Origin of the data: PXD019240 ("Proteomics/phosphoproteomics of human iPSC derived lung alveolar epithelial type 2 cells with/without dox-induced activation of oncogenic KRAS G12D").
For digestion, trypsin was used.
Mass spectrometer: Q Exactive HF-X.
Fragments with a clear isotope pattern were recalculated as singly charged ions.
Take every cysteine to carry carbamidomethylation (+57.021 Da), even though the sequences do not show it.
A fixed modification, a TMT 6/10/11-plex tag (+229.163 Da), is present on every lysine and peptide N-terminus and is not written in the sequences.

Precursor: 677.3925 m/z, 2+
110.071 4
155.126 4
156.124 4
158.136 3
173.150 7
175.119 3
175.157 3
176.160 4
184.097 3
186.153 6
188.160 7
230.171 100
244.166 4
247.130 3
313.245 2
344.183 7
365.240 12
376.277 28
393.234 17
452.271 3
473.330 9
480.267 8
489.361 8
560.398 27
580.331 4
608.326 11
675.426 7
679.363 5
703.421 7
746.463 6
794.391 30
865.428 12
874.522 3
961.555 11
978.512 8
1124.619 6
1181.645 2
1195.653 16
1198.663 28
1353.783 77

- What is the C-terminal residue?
  K = lysine.

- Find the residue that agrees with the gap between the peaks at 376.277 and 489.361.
  Delta = 113.084; match: leucine or isoleucine (L/I) (residue mass 113.084).

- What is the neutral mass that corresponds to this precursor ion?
  (m/z − 1.00728) × 2 = 1352.770 Da.

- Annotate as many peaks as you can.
  y(1) 376.28 | y(2) 489.36 | y(3) 560.40 | y(4) 675.43 | y(5) 746.46 | y(6) 874.52 | y(7) 961.56 | b(1) 393.23 | b(2) 480.27 | b(3) 608.33 | b(4) 679.36 | b(5) 794.39 | b(6) 865.43 | b(7) 978.51 | a(1) 365.24 | a(2) 452.27 | a(3) 580.33 | precursor 1353.78 | cleaved tag 230.17

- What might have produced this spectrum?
  YSQADALK
Certainty: 0.99